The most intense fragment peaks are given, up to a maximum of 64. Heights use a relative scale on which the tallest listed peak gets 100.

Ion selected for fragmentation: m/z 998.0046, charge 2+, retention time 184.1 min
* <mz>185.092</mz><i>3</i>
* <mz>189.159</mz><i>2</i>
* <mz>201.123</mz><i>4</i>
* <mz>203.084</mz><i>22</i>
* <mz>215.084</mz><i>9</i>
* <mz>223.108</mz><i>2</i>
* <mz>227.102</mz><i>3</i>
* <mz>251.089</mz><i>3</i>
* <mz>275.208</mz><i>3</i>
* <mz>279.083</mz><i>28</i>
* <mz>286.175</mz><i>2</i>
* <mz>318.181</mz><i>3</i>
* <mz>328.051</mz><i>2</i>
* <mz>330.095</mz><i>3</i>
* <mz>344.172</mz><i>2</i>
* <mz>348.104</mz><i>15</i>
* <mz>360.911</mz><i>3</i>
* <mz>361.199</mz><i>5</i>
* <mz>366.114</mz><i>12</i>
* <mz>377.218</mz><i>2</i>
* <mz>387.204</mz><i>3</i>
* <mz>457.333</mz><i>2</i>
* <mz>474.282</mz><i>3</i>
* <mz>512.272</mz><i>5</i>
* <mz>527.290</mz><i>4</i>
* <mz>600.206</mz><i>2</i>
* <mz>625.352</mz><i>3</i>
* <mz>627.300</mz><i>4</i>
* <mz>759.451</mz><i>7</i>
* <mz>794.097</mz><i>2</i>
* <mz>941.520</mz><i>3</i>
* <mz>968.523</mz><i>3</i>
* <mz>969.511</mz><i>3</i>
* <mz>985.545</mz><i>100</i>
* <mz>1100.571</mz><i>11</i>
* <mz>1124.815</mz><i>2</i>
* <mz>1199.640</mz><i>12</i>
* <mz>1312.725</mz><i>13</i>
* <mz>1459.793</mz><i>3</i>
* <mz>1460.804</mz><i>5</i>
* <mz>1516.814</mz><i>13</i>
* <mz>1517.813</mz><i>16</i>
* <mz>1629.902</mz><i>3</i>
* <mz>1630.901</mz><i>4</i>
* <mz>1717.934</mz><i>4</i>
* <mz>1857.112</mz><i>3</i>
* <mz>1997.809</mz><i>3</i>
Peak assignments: 201.123: int SI, 215.084: b2-CH4SO, 227.102: int PE, 251.089: a2, 279.083: b2, 286.175: int TAL, 318.181: int IGF, 344.172: y2-NH3, 348.104: b3-H2O, 361.199: y2, 366.114: b3, 474.282: y3, 512.272: int PETAL, 625.352: int PETALI, 759.451: y6, 968.523: y8-NH3, 985.545: y8, 1100.571: y9, 1199.640: y10, 1312.725: y11, 1459.793: y12, 1460.804: y12 isotope, 1516.814: y13, 1517.813: y13 isotope, 1629.902: y14, 1630.901: y14 isotope
Assignment: MM(ox)SIGFLVDPETALIWR 55%; alternatively M(ox)MSIGFLVDPETALIWR 45%
Observed mass: 1993.995 Da

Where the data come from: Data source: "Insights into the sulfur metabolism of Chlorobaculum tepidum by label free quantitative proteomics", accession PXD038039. Species sampled: Chlorobaculum tepidum TLS. Conditions of this sample: material: whole cell lysate; time: 40 hours post incubation. Cleaved with trypsin. Spectra were acquired by HCD fragmentation.